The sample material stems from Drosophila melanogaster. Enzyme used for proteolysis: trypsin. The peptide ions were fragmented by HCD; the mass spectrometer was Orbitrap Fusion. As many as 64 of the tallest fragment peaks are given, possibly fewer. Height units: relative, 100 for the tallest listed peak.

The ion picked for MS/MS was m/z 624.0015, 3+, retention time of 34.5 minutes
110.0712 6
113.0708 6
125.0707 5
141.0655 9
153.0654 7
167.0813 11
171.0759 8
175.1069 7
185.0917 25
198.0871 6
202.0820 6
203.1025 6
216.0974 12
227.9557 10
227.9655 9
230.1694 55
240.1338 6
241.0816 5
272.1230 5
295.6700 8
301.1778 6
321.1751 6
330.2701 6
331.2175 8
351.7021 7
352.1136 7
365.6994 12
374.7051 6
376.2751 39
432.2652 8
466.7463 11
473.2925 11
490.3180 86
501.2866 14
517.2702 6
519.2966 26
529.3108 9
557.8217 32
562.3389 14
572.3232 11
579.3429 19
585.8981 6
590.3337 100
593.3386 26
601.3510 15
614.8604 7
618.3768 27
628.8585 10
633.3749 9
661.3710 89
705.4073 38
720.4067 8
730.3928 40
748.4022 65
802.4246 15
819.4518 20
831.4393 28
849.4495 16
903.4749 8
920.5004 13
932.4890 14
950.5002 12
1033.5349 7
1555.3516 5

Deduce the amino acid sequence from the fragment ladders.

With a charge of 3+, the precursor at m/z 624.0015 amounts to 1868.983 Da as a neutral molecule.

Here is the y series, read from the C-terminus and starting from water plus a proton (19.018):
y1 376.2751: +357.2573 = K(+229.16)
y2 490.3180: +114.0429 = N
y3 618.3768: +128.0588 = Q
y4 705.4073: +87.0305 = S
y5 819.4518: +114.0445 = N
y6 920.5004: +101.0486 = T
MH+ minus the last y ion: 949.49 = a gap, not read here

Here is the b series, read from the N-terminus and starting from a proton (1.007):
b1 331.2175: +330.2102 = T with the terminal +229.16
b2 432.2652: +101.0477 = T
b3 519.2966: +87.0314 = S
b4 590.3337: +71.0371 = A
b5 661.3710: +71.0373 = A
b6 748.4022: +87.0312 = S
b7 849.4495: +101.0473 = T
b8 950.5002: +101.0507 = T

With a calculated mass of 1868.985 Da, (tmt)-TTSAASTTTNSQNK(tmt) is the matched peptide.

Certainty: confident
Matched peaks:
y1	376.2751
y2	490.3180
y3	618.3768
y4	705.4073
y5	819.4518
y6	920.5004
b1	331.2175
b2	432.2652
b3	519.2966
b4	590.3337
b5	661.3710
b6	748.4022
b7	849.4495
b8	950.5002
y2-17	473.2925
y3-17	601.3510
y3-17^2	301.1778
y5-17	802.4246
y6-17	903.4749
b3-18	501.2866
b4-18	572.3232
b6-18	730.3928
b7-18	831.4393
b8-18	932.4890
b9-18	1033.5349
a4	562.3389
a5	633.3749
a6	720.4067
internal-TT-28	175.1069
internal-TT-18	185.0917
internal-TN-18	198.0871
internal-NS	202.0820
internal-TT	203.1025
internal-TN	216.0974
whole tag	230.1694